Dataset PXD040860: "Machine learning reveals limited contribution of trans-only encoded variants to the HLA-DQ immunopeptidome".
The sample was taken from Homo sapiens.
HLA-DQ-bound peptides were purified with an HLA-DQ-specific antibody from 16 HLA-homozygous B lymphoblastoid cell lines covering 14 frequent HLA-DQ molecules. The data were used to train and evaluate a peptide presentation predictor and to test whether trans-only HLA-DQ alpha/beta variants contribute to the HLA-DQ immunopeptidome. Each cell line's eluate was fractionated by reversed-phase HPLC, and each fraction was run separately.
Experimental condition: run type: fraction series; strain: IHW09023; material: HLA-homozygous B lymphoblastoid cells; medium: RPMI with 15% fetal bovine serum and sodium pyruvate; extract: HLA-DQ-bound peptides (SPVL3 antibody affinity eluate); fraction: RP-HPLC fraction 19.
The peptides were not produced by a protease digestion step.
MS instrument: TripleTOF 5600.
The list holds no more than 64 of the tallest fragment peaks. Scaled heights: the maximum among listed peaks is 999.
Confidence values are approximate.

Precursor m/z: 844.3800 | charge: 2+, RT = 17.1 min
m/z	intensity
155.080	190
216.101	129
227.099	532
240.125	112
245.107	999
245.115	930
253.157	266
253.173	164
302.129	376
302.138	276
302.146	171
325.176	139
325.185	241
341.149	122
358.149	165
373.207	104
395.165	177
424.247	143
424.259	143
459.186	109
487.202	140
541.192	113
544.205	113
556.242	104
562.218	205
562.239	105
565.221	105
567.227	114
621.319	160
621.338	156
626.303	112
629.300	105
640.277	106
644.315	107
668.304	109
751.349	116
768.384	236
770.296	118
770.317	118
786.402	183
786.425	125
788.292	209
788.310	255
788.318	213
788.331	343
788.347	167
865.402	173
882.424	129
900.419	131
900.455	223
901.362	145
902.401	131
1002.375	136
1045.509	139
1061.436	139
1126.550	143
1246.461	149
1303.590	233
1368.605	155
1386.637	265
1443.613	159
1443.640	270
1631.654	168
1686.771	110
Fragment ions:
| m/z | ion |
|---|---|
| 227.099 | y2-18 |
| 245.115 | y2 |
| 302.138 | y3 |
| 325.185 | b4-18 |
| 341.149 | int ENP |
| 358.149 | int PEM |
| 424.259 | b5-18 |
| 459.186 | int SQEN |
| 544.205 | y5-18 |
| 562.218 | y5 |
| 768.384 | b8-18 |
| 770.296 | y7-18 |
| 786.402 | b8 |
| 788.310 | y7 |
| 882.424 | b9-18 |
| 900.455 | b9 |
| 1126.550 | b11 |
| 1246.461 | y11 |
| 1368.605 | b13-18 |
| 1386.637 | b13 |
| 1443.640 | b14 |
Ranking:
  AALSVSQENPEMEGPE (0.90)
Mods: none
Calculated monoisotopic mass: 1686.7407 Da
Backbone bonds with an ion: 6 of 15
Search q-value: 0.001
Protein match: Golgi membrane protein 1 (GOLM1, Q8NBJ4)
Protein positions: 304-319
Organism: Homo sapiens
Measured neutral mass: 1686.745 Da
Order not fixed by the main ion series: A1-V5, S6-E8, P10-E11, M12-E13, P15-E16